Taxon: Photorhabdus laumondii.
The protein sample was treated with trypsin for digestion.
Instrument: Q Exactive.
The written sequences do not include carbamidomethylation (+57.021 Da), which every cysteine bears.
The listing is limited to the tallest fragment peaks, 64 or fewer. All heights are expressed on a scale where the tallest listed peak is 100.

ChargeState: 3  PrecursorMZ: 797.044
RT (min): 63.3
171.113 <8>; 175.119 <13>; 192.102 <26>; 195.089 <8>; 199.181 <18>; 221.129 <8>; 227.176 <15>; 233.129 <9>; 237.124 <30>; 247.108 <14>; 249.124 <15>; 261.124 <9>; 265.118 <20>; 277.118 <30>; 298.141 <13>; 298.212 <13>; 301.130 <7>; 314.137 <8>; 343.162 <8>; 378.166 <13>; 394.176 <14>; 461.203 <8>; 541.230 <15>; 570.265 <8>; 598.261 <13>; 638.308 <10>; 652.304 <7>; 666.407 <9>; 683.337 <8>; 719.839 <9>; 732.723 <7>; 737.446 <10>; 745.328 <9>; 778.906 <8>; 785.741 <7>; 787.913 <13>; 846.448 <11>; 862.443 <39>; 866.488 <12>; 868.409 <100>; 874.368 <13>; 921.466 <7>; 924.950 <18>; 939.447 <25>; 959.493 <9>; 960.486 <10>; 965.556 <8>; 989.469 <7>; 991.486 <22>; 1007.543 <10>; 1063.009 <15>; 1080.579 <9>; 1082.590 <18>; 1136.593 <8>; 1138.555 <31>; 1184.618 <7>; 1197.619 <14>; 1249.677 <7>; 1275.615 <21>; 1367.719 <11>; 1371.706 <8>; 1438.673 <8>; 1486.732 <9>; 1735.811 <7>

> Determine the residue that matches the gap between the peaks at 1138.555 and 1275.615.
Gap of 137.060 observed, consistent with residue mass 137.059 for histidine (H).

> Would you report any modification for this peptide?
The answer is no.

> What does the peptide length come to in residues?
It contains 19 residues.

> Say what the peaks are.
y14++: 868.409
y7: 862.443
y9: 1138.555
internal FE: 277.118
a2: 237.124
y8: 991.486
y10: 1275.615
b2: 265.118
y15++: 924.950
b4: 541.230
internal TF: 249.124
y17++: 1063.009
b2-H2O: 247.108
b3-H2O: 394.176
internal PAE: 298.141
internal PAEYH: 598.261
y1: 175.119
internal TFE: 378.166
y10++: 638.308
y11++: 719.839
internal PAEYHF: 745.328
y11: 1438.673
internal PAEY: 461.203
internal TF-CO: 221.129
internal YH: 301.130
y16++: 989.469
y14: 1735.811
y5: 652.304

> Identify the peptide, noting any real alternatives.
YTFEIPAEYHFEPISEFNR
How sure: 0.99
Probably co-isolated: IIAVDPYIYIASGAK [z=2] - b2 227.176, b3 298.212, y10 1082.590, y11 1197.619, y13 1367.719